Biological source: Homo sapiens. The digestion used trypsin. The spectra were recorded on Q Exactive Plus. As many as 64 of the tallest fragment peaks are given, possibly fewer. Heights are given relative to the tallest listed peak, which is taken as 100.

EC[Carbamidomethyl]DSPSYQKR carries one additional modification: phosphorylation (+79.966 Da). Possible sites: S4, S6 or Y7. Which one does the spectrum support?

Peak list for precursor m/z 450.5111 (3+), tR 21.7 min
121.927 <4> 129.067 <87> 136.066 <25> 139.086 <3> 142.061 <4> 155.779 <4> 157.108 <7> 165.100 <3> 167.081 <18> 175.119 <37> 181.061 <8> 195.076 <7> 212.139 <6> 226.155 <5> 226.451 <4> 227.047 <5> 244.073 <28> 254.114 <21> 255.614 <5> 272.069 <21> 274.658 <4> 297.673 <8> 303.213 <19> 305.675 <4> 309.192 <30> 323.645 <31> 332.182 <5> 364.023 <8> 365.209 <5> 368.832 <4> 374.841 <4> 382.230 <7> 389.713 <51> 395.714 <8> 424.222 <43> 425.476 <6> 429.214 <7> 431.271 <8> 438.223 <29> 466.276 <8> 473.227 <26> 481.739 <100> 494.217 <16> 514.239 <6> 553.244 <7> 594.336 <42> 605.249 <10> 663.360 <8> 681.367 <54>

With the modification on S4 there is a fit to y6 2+ at 389.713 and y5 at 681.367; with it on S6 there is not. y6 2+ at 389.713, y4 at 594.336 and y5 at 681.367: consistent with S4, not with Y7. The position is S4, as in EC[Carbamidomethyl]DS[Phospho]PSYQKR.

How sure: 0.99
Peak identities: [(157.108, "y1-H2O"), (175.119, "y1"), (272.069, "b2-H2O"), (297.673, "y4 2+"), (303.213, "y2"), (332.182, "y5-H2O 2+"), (389.713, "y6 2+"), (424.222, "y7-H3PO4 2+"), (431.271, "y3"), (481.739, "y8-H3PO4 2+"), (594.336, "y4"), (663.360, "y5-H2O"), (681.367, "y5")]